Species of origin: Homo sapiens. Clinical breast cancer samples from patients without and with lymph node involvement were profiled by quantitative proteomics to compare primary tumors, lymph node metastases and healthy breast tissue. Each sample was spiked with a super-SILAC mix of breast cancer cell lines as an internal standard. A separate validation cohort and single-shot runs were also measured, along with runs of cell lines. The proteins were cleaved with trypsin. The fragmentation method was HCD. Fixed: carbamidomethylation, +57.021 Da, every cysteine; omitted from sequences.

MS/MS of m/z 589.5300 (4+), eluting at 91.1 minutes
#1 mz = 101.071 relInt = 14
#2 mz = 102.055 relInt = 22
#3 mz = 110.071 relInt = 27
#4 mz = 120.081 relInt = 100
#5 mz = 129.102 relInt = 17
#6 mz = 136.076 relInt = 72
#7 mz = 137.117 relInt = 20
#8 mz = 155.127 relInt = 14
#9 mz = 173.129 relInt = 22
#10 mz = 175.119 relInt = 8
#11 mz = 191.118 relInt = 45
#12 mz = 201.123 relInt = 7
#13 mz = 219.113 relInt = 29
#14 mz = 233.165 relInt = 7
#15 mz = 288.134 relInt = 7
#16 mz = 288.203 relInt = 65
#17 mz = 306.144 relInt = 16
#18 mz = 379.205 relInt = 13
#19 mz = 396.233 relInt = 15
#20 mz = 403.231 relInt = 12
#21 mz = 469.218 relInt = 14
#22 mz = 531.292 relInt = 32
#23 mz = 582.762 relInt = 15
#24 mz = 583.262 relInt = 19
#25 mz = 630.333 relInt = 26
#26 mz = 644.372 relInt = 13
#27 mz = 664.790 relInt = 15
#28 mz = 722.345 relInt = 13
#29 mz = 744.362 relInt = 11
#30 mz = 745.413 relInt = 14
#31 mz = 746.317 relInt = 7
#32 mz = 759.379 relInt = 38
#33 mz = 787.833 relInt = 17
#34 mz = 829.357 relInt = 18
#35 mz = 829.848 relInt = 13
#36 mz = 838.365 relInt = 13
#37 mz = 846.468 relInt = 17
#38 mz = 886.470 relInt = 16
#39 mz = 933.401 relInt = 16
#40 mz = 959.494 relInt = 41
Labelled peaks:
175.119 y1
288.203 y2
403.231 y3
531.292 y4
644.372 y5
745.413 y6
846.468 y7
664.790 b12-H2O(2+)
746.317 b13-H2O(2+)
102.055 a1
101.071 Q immonium
110.071 H immonium
136.076 Y immonium
Putative peptide: Q[+0.9840]GPGPSRDYSHYYTTIQDLR
Reliability: 85%
Calculated monoisotopic mass: 2354.0927 Da; Protein match: Keratin, type I cytoskeletal 19 (KRT19, P08727); Protein's organism: Homo sapiens; Stretches of unproven order: Q1-Y13